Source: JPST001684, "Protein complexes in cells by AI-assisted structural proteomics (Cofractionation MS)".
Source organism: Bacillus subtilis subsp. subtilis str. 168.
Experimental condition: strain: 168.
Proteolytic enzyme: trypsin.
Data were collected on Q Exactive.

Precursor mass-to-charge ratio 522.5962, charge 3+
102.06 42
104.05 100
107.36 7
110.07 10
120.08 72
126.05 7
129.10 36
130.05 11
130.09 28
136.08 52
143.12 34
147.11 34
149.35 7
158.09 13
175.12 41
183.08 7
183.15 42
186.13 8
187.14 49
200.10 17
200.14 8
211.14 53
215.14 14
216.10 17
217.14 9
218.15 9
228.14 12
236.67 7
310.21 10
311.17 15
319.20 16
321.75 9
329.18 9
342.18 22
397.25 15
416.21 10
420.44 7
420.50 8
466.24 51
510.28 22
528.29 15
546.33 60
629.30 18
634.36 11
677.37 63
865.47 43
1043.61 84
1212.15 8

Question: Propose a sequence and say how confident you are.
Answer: MPLVSMTEMLNTAK (confidence 99%)

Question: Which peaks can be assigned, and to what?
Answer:
104.05 imm. M
677.37 y6
546.33 y5
102.06 imm. E
129.10 y1-H2O
147.11 y1
130.09 y1-NH3
510.28 b5-H2O
342.18 b3
319.20 y3
311.17 internal-LNT-H2O
528.29 b5
397.25 internal-PLVS
416.21 y4-NH3
310.21 internal-PLV
329.18 internal-LNT
218.15 y2
200.14 y2-H2O

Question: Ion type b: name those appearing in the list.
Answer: b3 and b5.

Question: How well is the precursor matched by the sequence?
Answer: The m/z calculates to 522.5960, so the error is +0.3 ppm.

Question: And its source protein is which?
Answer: Probable fructose-bisphosphate aldolase (fbaA, P13243), residues 1 to 14.